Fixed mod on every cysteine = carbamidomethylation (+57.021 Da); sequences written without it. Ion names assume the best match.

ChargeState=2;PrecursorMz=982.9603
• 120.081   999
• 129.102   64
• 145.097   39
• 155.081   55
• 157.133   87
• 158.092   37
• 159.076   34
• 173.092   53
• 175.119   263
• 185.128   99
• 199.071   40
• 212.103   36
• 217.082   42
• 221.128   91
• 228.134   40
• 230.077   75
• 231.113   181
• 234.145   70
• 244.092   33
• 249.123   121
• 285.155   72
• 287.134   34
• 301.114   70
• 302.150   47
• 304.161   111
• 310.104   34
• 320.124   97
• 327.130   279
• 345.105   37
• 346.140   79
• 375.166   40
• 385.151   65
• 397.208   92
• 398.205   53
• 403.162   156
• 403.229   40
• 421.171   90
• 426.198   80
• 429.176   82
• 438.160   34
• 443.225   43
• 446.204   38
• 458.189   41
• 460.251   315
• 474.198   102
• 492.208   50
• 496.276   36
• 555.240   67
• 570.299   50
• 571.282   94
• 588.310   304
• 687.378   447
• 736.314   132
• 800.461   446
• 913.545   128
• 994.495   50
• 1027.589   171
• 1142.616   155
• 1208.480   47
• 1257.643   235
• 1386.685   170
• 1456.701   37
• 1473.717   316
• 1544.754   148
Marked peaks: y(1) = 175.119, y(2) = 304.161, y(3) = 403.229, y(4) = 460.251, y(5) = 588.310, y(6) = 687.378, y(7) = 800.461, y(8) = 913.545, y(9) = 1027.589, y(10) = 1142.616, y(11) = 1257.643, y(12) = 1386.685, y(13) = 1473.717, y(14) = 1544.754, b(3) = 320.124, b(4) = 421.171, b(5) = 492.208, y(1)-NH3 = 158.092, y(2)-NH3 = 287.134, y(4)-NH3 = 443.225, y(5)-H2O = 570.299, y(5)-NH3 = 571.282, y(13)-NH3 = 1456.701, b(4)-H2O = 403.162, b(5)-H2O = 474.198, internal TA-CO = 145.097, internal TA-H2O = 155.081, internal AS = 159.076, internal TA = 173.092, internal SE-H2O = 199.071, internal SE = 217.082, internal FT-CO = 221.128, internal NI = 228.134, internal DN = 230.077, internal FT-H2O = 231.113, internal FT = 249.123, internal VQG = 285.155, internal DDN = 345.105, internal DDNI = 458.189, F immonium = 120.081
Matches:
#1 GDFTASEDDNIIVQGVER 99%
PTMs: none
Backbone bonds with an ion: 15 of 17
Measured neutral mass: 1963.906 Da
Order not fixed by the main ion series: G1-F3

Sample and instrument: The sample material stems from Synechococcus elongatus PCC 7942 = FACHB-805. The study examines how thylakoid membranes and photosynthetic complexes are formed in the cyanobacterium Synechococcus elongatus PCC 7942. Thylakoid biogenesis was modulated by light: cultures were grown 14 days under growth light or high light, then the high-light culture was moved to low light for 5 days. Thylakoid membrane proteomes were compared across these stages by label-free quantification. The proteins had been digested by trypsin. Instrument used: Q Exactive.